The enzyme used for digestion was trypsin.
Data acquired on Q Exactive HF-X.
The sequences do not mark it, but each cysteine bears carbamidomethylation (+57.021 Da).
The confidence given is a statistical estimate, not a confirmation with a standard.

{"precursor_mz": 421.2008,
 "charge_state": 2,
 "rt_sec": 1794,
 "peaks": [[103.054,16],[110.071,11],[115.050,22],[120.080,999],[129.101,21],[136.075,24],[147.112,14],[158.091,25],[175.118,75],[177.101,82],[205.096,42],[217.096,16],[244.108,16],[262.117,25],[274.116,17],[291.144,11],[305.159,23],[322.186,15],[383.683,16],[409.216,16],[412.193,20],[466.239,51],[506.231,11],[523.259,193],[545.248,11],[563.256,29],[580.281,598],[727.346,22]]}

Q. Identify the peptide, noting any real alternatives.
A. FNGGGYAR
How sure: very high, 98%
Not ruled out: none

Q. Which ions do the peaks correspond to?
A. 175.118 (y1) | 409.216 (y3) | 466.239 (y4) | 523.259 (y5) | 580.281 (y6) | 262.117 (b2) | 158.091 (y1-17) | 506.231 (y5-17) | 563.256 (y6-17) | 244.108 (b2-18) | 291.144 (a3) | 412.193 (p-18^2+) | 115.050 (int(GG)) | 120.080 (imm. F) | 136.075 (imm. Y)

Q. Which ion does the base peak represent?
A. Assignment for m/z 120.080: imm. F, i.e. the immonium ion of phenylalanine.

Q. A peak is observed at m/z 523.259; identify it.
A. mz=523.259; ion=y5; description=the last 5 residues (GGYAR), charge 1+